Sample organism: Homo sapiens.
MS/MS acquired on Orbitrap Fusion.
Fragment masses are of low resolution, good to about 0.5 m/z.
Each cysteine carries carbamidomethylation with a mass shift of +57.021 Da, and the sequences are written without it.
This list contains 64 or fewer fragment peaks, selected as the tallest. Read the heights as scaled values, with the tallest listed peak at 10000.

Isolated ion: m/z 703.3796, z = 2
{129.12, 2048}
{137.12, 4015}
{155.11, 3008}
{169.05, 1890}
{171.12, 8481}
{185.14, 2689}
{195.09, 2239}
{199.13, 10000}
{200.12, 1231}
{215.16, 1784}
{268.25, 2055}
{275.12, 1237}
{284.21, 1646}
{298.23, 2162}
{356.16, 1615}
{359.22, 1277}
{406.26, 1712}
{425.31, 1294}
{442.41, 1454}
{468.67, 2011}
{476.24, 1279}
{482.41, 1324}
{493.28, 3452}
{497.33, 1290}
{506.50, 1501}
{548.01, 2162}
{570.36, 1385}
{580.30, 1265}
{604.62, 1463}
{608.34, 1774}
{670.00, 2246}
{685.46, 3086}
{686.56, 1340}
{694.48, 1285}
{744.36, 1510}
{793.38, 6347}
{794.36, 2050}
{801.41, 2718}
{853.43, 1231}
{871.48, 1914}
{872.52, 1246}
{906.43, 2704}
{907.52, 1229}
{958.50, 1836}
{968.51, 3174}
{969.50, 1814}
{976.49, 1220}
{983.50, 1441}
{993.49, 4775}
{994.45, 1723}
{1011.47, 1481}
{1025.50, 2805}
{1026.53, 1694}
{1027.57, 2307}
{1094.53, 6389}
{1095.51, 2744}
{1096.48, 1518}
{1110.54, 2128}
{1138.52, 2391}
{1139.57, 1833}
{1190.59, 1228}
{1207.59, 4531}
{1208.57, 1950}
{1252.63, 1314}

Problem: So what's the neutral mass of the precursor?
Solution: Evaluating 2 × (m/z − 1.00728) gives 1404.745 Da.

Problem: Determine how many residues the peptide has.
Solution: Number of residues: 13.

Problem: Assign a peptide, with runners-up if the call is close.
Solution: VVLTSLGQDHNSK(+8.01) (0.99)

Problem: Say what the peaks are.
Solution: 199.13 is b2, 171.12 is a2, 1094.53 is y10, 793.38 is y7, 993.49 is y9, 1207.59 is y11, 137.12 is y1-18, 493.28 is y4, 155.11 is y1, 1095.51 is y10+i, 906.43 is y8, 548.01 is y10^2, 794.36 is y7+i, 1208.57 is y11+i, 608.34 is y5, 994.45 is y9+i, 284.21 is a3, 356.16 is y3, 497.33 is y9^2, 694.48 is parent-18^2, 476.24 is y4-17, 907.52 is y8+i, 1190.59 is y11-17, 976.49 is y9-17

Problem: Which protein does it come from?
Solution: GATOR2 complex protein MIOS (MIOS, Q9NXC5), residues 87 to 99.

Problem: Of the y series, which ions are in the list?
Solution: y1, y3, y4, y5, y7, y8, y9, y10 and y11.

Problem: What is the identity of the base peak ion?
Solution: The annotation at m/z 199.13 is b2, which stands for the first 2 residues (VV), charge 1+.

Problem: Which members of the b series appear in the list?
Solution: b2.